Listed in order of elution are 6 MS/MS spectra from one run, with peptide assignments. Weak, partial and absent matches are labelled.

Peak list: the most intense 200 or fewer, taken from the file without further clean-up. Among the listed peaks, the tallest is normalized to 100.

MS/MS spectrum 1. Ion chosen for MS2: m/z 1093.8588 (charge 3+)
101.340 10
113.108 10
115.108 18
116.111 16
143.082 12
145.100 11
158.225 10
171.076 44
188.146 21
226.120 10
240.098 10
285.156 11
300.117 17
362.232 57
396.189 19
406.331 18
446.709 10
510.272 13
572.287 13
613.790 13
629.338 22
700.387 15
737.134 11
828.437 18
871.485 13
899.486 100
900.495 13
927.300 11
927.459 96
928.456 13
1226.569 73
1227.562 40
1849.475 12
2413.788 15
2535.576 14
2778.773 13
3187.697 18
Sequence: [iTRAQ8plex]-GPP[Oxidation]GAAGAP[Oxidation]GP[Oxidation]QGFQGPAGEP[Oxidation]GEP[Oxidation]GQTGPAGAR - 20% / [iTRAQ8plex]-GPP[Oxidation]GAAGAP[Oxidation]GPQGFQGP[Oxidation]AGEP[Oxidation]GEP[Oxidation]GQTGPAGAR - 15% / something else - 65%
Same sequence; the site is what is uncertain.
Interpreted peaks, assuming the first: 113.108 (reporter ion), 115.108 (reporter ion), 116.111 (reporter ion), 143.082 (internal AA), 171.076 (internal P[Oxidation]G), 226.120 (internal GPA), 300.117 (internal GEP[Oxidation]), 362.232 (b1), 613.790 (y13²⁺), 629.338 (y7), 700.387 (b5), 828.437 (b7), 871.485 (a8), 899.486 (b8), 900.495 (b8 M+1), 927.459 (y10), 928.456 (y10 M+1), 1226.569 (y13), 1227.562 (y13 M+1)

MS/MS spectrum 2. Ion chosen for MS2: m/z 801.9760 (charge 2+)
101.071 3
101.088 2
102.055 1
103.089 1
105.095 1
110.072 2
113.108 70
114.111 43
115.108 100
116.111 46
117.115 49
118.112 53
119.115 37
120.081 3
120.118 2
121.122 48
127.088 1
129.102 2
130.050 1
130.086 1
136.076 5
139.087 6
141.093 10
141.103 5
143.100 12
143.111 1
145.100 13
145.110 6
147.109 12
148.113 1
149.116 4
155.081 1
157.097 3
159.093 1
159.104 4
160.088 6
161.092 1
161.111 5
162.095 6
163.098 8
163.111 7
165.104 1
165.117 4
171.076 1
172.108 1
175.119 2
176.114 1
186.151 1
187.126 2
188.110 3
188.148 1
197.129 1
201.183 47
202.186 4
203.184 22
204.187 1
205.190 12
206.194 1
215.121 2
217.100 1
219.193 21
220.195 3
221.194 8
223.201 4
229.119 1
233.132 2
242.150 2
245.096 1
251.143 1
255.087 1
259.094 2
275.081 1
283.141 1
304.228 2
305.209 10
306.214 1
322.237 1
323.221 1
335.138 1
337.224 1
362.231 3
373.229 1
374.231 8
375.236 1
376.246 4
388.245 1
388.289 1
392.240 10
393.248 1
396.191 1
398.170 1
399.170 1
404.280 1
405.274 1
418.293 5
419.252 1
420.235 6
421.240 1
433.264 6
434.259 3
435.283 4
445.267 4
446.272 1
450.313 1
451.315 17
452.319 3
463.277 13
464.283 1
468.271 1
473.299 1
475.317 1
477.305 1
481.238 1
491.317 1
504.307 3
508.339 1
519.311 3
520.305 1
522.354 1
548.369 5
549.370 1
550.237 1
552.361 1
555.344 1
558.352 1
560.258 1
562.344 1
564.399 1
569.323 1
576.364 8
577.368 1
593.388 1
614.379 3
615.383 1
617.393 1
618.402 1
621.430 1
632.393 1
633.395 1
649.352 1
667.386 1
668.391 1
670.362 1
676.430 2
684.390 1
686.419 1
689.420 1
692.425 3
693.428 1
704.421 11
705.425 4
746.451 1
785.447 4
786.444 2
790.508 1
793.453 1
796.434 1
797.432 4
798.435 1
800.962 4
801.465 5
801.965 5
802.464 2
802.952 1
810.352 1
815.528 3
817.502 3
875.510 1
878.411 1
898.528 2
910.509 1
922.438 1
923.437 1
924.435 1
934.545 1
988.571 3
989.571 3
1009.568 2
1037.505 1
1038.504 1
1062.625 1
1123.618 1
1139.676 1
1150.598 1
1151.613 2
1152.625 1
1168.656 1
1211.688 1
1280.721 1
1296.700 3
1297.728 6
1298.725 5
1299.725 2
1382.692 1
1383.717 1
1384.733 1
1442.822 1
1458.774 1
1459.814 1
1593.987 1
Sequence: [iTRAQ8plex]-SAIQLGNYK[iTRAQ8plex] as its M+1 isotope - 99%
From protein: Decorin (DCN, P07585)
Interpreted peaks: 101.071 (imm Q), 113.108 (reporter ion), 114.111 (reporter ion), 115.108 (reporter ion), 116.111 (reporter ion), 117.115 (reporter ion), 118.112 (reporter ion), 119.115 (reporter ion), 120.118 (reporter ion), 121.122 (reporter ion), 136.076 (imm Y), 305.209 (intact tag), 306.214 (intact tag M+1), 392.240 (b1), 435.283 (a2), 445.267 (b2-H2O), 446.272 (b2-H2O M+1), 451.315 (y1), 452.319 (y1 M+1), 463.277 (b2), 464.283 (b2 M+1), 548.369 (a3), 549.370 (a3 M+1), 558.352 (b3-H2O), 576.364 (b3), 577.368 (b3 M+1), 614.379 (y2), 615.383 (y2 M+1), 676.430 (a4), 686.419 (b4-H2O), 704.421 (b4), 705.425 (b4 M+1), 785.447 (y4), 786.444 (y4 M+1), 817.502 (b5), 898.528 (y5), 988.571 (b7), 989.571 (b7 M+1), 1009.568 (y6-NH3), 1139.676 (y7), 1151.613 (b8), 1152.625 (b8 M+1)

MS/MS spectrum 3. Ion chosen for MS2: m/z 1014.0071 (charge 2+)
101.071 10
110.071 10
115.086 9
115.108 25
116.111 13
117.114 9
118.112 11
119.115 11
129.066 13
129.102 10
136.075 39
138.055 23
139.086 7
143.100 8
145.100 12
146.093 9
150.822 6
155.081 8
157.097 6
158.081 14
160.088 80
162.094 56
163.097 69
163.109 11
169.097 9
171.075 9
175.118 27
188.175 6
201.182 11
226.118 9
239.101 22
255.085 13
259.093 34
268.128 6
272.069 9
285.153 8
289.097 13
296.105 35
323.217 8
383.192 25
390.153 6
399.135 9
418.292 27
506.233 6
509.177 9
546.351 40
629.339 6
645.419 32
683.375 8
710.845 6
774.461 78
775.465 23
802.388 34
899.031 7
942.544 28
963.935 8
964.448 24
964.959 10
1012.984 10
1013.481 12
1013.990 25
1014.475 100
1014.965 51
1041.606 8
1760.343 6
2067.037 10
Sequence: [iTRAQ8plex]-LQVEPAVDTSGVQC[Carbamidomethyl]YG - 99%
From protein: Filamin-A (FLNA, P21333)
Interpreted peaks: 101.071 (imm Q), 115.108 (reporter ion), 116.111 (reporter ion), 117.114 (reporter ion), 118.112 (reporter ion), 119.115 (reporter ion), 136.075 (imm Y), 239.101 (y2), 285.153 (internal GVQ), 383.192 (internal PAVD), 399.135 (y3), 418.292 (b1), 509.177 (y4-H2O), 546.351 (b2), 645.419 (b3), 774.461 (b4), 775.465 (b4 M+1), 942.544 (b6), 1041.606 (b7)

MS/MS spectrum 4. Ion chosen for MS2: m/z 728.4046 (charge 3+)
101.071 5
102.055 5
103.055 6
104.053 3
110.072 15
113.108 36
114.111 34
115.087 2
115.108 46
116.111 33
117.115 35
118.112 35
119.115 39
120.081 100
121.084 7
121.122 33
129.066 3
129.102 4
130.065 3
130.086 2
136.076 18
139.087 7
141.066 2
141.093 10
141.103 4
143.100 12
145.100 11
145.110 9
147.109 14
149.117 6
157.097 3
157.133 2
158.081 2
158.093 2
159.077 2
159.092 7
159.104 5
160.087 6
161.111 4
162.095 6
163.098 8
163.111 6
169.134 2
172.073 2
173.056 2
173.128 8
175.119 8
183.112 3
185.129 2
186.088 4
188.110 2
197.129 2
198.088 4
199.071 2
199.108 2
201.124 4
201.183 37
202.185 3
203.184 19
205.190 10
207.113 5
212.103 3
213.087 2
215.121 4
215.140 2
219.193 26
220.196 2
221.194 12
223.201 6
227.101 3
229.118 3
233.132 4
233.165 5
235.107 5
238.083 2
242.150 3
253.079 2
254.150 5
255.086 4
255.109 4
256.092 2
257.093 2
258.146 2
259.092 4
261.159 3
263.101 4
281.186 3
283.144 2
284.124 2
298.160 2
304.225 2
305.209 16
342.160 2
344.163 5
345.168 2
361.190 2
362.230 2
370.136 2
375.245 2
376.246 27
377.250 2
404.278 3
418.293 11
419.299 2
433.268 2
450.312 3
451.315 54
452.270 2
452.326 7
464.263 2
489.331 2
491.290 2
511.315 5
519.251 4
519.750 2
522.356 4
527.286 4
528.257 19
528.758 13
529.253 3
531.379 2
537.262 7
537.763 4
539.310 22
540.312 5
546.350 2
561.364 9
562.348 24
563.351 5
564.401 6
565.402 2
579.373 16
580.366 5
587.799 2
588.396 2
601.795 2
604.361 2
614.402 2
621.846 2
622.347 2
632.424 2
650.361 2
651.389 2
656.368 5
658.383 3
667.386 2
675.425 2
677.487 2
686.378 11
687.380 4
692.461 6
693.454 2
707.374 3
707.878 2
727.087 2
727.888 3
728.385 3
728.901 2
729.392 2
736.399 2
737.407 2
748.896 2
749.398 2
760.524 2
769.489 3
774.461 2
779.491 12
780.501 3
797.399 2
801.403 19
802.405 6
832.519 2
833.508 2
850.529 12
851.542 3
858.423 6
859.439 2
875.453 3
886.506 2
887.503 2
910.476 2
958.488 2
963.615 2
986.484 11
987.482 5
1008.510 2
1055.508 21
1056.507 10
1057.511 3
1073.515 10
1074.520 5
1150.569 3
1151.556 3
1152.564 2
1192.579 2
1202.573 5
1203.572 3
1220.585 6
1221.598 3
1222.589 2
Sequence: [iTRAQ8plex]-AYFN[Deamidated]GQSFIASIQK[iTRAQ8plex] - 99%
From protein: Laminin subunit alpha-4 (LAMA4, Q16363)
Interpreted peaks: 101.071 (imm Q), 113.108 (reporter ion), 114.111 (reporter ion), 115.108 (reporter ion), 116.111 (reporter ion), 117.115 (reporter ion), 118.112 (reporter ion), 119.115 (reporter ion), 121.122 (reporter ion), 136.076 (imm Y), 305.209 (intact tag), 376.246 (b1), 377.250 (b1 M+1), 451.315 (y1), 511.315 (a2), 539.310 (b2), 540.312 (b2 M+1), 561.364 (y2-H2O), 562.348 (y2-NH3), 563.351 (y2-NH3 M+1), 579.373 (y2), 658.383 (a3), 675.425 (y3-NH3), 686.378 (b3), 687.380 (b3 M+1), 692.461 (y3), 779.491 (y4), 780.501 (y4 M+1), 801.403 (b4), 802.405 (b4 M+1), 832.519 (y5-H2O), 833.508 (y5-NH3), 850.529 (y5), 858.423 (b5), 958.488 (a6), 963.615 (y6), 986.484 (b6), 987.482 (b6 M+1), 1055.508 (b7-H2O), 1056.507 (b7-H2O M+1), 1057.511 (b7-H2O M+2), 1073.515 (b7), 1074.520 (b7 M+1), 1202.573 (b8-H2O), 1203.572 (b8-H2O M+1), 1220.585 (b8), 1221.598 (b8 M+1)

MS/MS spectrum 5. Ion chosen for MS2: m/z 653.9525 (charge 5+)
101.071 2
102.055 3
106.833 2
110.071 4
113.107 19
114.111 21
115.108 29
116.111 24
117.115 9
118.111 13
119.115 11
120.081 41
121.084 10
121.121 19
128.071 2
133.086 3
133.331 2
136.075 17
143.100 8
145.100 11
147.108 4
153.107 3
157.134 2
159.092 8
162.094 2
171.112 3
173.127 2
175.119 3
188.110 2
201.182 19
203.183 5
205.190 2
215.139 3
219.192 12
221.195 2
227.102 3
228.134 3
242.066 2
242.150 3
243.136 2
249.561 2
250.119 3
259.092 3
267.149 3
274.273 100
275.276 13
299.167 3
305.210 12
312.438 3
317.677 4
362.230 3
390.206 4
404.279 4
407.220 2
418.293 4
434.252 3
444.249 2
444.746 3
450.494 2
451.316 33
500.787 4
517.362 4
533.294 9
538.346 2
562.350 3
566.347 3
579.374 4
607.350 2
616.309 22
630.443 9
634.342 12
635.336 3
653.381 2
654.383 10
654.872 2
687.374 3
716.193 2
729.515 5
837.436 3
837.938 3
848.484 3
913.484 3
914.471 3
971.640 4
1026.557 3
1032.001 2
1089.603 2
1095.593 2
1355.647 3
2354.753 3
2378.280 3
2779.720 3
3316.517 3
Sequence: [iTRAQ8plex]-GGNTLTGLALNYIFENSFK[iTRAQ8plex]PEAGSR as its M+1 isotope - 65% / [iTRAQ8plex]-GGNTLTGLALN[Deamidated]YIFENSFK[iTRAQ8plex]PEAGSR - 15% / [iTRAQ8plex]-GGNTLTGLALNYIFEN[Deamidated]SFK[iTRAQ8plex]PEAGSR - 10%
The extra dalton could be deamidation or an isotope peak.
From protein: Collagen alpha-1(XIV) chain (COL14A1, Q05707)
Interpreted peaks, assuming the first: 102.055 (imm E), 113.107 (reporter ion), 114.111 (reporter ion), 115.108 (reporter ion), 116.111 (reporter ion), 117.115 (reporter ion), 118.111 (reporter ion), 119.115 (reporter ion), 121.121 (reporter ion), 136.075 (imm Y), 175.119 (y1), 305.210 (intact tag), 362.230 (b1), 390.206 (y4), 533.294 (b3), 616.309 (y6), 634.342 (b4), 848.484 (b6), 1032.001 (y15²⁺), 1089.603 (b9)

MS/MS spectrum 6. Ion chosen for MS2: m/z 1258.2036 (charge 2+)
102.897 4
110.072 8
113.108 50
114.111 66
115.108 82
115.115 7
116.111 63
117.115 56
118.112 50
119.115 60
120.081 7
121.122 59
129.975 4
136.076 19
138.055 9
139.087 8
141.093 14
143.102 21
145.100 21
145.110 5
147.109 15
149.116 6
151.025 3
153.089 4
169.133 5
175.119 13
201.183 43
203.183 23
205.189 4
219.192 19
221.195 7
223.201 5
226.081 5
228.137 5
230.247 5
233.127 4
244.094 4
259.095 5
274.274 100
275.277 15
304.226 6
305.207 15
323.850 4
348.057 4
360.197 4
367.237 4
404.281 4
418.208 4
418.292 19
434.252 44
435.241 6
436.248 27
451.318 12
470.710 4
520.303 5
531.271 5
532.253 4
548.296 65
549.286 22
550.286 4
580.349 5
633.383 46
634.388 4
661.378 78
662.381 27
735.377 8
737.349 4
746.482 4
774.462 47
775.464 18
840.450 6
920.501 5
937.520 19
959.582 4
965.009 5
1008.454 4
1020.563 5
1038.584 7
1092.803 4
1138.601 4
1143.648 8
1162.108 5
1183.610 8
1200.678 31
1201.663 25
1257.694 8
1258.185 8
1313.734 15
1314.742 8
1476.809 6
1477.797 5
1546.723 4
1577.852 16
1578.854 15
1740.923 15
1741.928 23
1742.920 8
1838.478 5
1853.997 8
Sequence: [iTRAQ8plex]-ENLIYTYIGPVLVSVNPYR as its M+1 isotope - 99%
From protein: Unconventional myosin-Ic (MYO1C, O00159)
Interpreted peaks: 113.108 (reporter ion), 114.111 (reporter ion), 115.108 (reporter ion), 115.115 (reporter ion), 116.111 (reporter ion), 117.115 (reporter ion), 118.112 (reporter ion), 119.115 (reporter ion), 121.122 (reporter ion), 136.076 (imm Y), 175.119 (y1), 418.208 (y3-NH3), 434.252 (b1), 435.241 (y3), 520.303 (a2), 531.271 (b2-NH3), 532.253 (y4-NH3), 548.296 (b2), 549.286 (y4), 550.286 (y4 M+1), 633.383 (a3), 634.388 (a3 M+1), 661.378 (b3), 662.381 (b3 M+1), 735.377 (y6), 774.462 (b4), 775.464 (b4 M+1), 920.501 (b5-NH3), 937.520 (b5), 1020.563 (b6-H2O), 1038.584 (b6), 1143.648 (y10), 1183.610 (b7-H2O), 1200.678 (y11), 1201.663 (b7), 1257.694 (precursor²⁺), 1258.185 (precursor²⁺ M+1), 1313.734 (y12), 1314.742 (y12 M+1), 1476.809 (y13), 1577.852 (y14), 1578.854 (y14 M+1), 1740.923 (y15), 1741.928 (y15 M+1), 1742.920 (y15 M+2), 1853.997 (y16)

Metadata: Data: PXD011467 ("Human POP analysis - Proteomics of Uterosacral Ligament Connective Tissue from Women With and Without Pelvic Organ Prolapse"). Sample species: Homo sapiens. Sample conditions: material: uterosacral ligament connective tissue. Protein cleavage by trypsin. Spectrometer: Q Exactive.